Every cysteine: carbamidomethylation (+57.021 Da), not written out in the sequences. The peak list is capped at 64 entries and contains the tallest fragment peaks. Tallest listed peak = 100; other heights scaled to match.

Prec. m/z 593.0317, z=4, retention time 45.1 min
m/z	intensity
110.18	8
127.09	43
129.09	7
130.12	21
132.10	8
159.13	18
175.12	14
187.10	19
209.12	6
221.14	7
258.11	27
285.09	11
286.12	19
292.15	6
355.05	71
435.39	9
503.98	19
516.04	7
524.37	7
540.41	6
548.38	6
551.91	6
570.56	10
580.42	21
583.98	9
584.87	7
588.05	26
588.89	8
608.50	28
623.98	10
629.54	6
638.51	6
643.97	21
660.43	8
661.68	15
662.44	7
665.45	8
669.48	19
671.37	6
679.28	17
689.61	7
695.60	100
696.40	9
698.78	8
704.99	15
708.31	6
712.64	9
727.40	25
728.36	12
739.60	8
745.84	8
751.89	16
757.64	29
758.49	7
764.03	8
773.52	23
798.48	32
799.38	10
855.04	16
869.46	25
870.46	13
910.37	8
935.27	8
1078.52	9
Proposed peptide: VWTNCYHAYPAHAAFGGYKR - 99%
Modified residues: only the fixed ones; Mass error: +0.7 ppm; Measured neutral mass: 2368.098 Da
Interpreted peaks:
695.60: y18^3
798.48: y7
757.64: y19^3
258.11: a2
588.05: y11^2
869.46: y8
727.40: y6
773.52: y14^2
580.42: y5
503.98: y9^2
286.12: b2
669.48: y12^2
159.13: imm. W
855.04: y15^2
704.99: y13^2
661.68: y17^3
175.12: y1
870.46: y8 13C
728.36: y6 13C
570.56: y15^3
799.38: y7 13C
623.98: y16^3
435.39: y8^2
110.18: imm. H

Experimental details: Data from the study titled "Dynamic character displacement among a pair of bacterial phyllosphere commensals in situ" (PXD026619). The study covers Rhizobium sp. Leaf68 and Sphingomonas sp. Leaf257. Cell pellets lysed in urea with sonication, reduced, alkylated, trypsin digested, C18 desalted; analysed by nanoUPLC on Orbitrap Fusion Tribrid, 3% ACN/0.1% FA resolubilization. Protein digestion was performed with trypsin. Precursors were fragmented using HCD; instrument: Orbitrap Fusion. Fragment m/z values are accurate only to about 0.5.